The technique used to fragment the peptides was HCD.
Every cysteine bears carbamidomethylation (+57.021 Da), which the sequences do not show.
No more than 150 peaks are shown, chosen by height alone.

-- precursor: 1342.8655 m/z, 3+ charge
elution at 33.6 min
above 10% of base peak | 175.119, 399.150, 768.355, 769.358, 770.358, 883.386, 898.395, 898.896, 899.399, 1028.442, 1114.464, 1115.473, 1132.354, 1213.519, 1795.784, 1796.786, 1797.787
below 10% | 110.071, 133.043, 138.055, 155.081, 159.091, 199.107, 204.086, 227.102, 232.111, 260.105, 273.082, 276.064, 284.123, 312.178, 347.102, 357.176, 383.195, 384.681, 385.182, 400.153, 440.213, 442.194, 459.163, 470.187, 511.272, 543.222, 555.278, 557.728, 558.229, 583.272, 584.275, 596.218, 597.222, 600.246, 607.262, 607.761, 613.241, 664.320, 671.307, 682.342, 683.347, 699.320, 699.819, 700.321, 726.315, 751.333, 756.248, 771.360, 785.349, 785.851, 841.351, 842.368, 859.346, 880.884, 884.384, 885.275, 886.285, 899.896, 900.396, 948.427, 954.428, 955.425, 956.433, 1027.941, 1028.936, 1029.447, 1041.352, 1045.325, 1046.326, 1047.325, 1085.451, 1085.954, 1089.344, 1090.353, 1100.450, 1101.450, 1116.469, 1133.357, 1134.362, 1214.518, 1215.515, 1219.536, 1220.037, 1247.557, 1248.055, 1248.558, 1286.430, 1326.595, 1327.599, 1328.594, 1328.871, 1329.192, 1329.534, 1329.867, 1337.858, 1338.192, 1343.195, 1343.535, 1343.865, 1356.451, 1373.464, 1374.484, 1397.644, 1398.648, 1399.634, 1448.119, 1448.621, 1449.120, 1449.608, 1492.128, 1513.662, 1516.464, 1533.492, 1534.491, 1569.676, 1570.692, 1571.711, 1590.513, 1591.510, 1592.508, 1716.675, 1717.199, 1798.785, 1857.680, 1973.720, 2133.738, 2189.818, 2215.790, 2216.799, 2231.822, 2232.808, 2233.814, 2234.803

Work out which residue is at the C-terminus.
Residue: arginine (R).

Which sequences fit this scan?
{"[Carbamyl]-GDGWHCECSPGSCGPGLDCVPEGDALVCADPCQAHR": 0.99}

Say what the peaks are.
{"175.12": "y1+ +R", "312.18": "y2+ +H", "511.27": "y4+ +QA", "671.31": "y5+ +C", "768.36": "y6+ +P", "384.68": "y6++", "883.39": "y7+ +D", "442.19": "y7++", "954.43": "y8+ +A", "1114.46": "y9+ +C", "557.73": "y9++", "1213.52": "y10+ +V", "607.26": "y10++", "1326.60": "y11+ +L", "1397.64": "y12+ +A", "699.32": "y12++", "1569.68": "y14+ +GD", "785.35": "y14++", "1795.78": "y16+ +PE", "898.40": "y16++", "1027.94": "y18++ +CV", "1085.45": "y19++ +D", "1247.56": "y23++", "1448.12": "y27++", "273.08": "b3+ +[Carbamyl]-GDG", "459.16": "b4+ +W", "596.22": "b5+ +H", "756.25": "b6+ +C", "1045.33": "b8+ +EC", "1132.35": "b9+ +S", "1286.43": "b11+ +PG", "1373.46": "b12+ +S", "1533.49": "b13+ +C", "1590.51": "b14+ +G", "1857.68": "b17+ +PGL", "2231.82": "b20+ +DCV", "751.33": "y6-NH3+", "841.35": "y15-NH3++", "155.08": "int. PG", "199.11": "int. PE-CO", "227.10": "int. PE", "232.11": "int. CV-CO", "260.11": "int. CV", "276.06": "int. DC", "284.12": "int. PEG", "347.10": "int. CAD", "357.18": "int. GDAL", "383.20": "int. PGLD", "399.15": "int. PEGD", "470.19": "int. PEGDA", "543.22": "int. PGLDC", "583.27": "int. PEGDAL", "110.07": "H immonium", "133.04": "C(cam) immonium", "159.09": "W immonium", "385.18": "y6++ 13C", "400.15": "int. PEGD 13C", "558.23": "y9++ 13C", "584.28": "int. PEGDAL 13C", "597.22": "b5+ 13C", "607.76": "y10++ 13C", "699.82": "y12++ 13C", "700.32": "y12++ 13C2", "769.36": "y6+ 13C", "770.36": "y6+ 13C2", "771.36": "y6+ 13C3", "785.85": "y14++ 13C", "884.38": "y7+ 13C", "898.90": "y16++ 13C", "899.40": "y16++ 13C2", "899.90": "y16++ 13C3", "955.43": "y8+ 13C", "956.43": "y8+ 13C2", "1046.33": "b8+ 13C", "1047.33": "b8+ 13C2", "1085.95": "y19++ 13C", "1115.47": "y9+ 13C", "1116.47": "y9+ 13C2", "1133.36": "b9+ 13C", "1134.36": "b9+ 13C2", "1214.52": "y10+ 13C", "1215.52": "y10+ 13C2", "1248.06": "y23++ 13C", "1248.56": "y23++ 13C2", "1327.60": "y11+ 13C", "1328.59": "y11+ 13C2", "1398.65": "y12+ 13C", "1448.62": "y27++ 13C", "1449.12": "y27++ 13C2", "1534.49": "b13+ 13C", "1570.69": "y14+ 13C", "1591.51": "b14+ 13C", "1592.51": "b14+ 13C2", "1796.79": "y16+ 13C", "1797.79": "y16+ 13C2", "1798.79": "y16+ 13C3", "2232.81": "b20+ 13C", "2233.81": "b20+ 13C2", "2234.80": "b20+ 13C3"}

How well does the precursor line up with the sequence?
+1.1 ppm, based on a calculated m/z of 1342.8640.

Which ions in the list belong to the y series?
y1, y2, y4, y5, y6, y7, y8, y9, y10, y11, y12, y14, y16, y18, y19, y23 and y27.

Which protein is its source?
Uromodulin (UMOD, P07911), residues 143 to 178.